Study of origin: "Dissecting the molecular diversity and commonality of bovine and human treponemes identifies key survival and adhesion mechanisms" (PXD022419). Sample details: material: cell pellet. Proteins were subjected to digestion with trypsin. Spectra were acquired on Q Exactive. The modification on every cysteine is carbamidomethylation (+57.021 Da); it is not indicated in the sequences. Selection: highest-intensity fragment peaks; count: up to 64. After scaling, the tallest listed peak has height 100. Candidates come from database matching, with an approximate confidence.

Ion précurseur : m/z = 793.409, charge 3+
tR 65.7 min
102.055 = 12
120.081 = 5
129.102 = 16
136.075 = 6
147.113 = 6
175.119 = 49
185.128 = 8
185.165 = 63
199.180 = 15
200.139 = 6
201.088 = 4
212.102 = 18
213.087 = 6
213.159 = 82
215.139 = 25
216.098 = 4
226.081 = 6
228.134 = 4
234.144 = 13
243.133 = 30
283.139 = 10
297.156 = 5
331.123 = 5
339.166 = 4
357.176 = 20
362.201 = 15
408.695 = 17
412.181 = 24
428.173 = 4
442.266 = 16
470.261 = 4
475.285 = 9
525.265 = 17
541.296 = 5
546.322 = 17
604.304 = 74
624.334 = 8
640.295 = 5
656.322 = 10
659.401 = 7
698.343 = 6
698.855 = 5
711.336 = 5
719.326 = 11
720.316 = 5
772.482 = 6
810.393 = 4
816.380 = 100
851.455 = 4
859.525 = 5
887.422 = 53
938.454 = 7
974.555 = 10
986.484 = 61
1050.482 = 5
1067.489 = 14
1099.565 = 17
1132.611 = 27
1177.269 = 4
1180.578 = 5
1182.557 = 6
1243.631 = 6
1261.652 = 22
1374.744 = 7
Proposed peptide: IENLADPNAELVIVAPDSGAVDR (confidence 0.99)
Mods: none; Order not fixed by the main ion series: I1-E2, P7-A9, S18-D22
Peak annotations: E immonium 102.055, y1 175.119, int(LA) 185.128, int(NL-CO) 200.139, int(AE) 201.088, int(PN) 212.102, int(DP) 213.087, a2 215.139, int(SGA) 216.098, int(NL) 228.134, b2 243.133, int(PNA) 283.139, int(DSGA) 331.123, b3-H2O 339.166, b3 357.176, y8^2+ 408.695, int(PNAE) 412.181, int(PDSGA) 428.173, a4 442.266, b4 470.261, int(PNAEL) 525.265, b5 541.296, y6 604.304, int(PNAELV) 624.334, b6 656.322, y7 719.326, y8 816.380, y9 887.422, b9 938.454, y10 986.484, b10-NH3 1050.482, b10 1067.489, y11 1099.565, b11 1180.578, b12-H2O 1261.652
Likely co-fragmented peptide: VLIEGTDSLIAIAGSK, 2+, precursor 793.95. Ions: y1 147.113, b2 213.159, y2 234.144, y4 362.201, y5 475.285, y6 546.322, y9 859.525, y10 974.555, y12 1132.611, y14 1374.744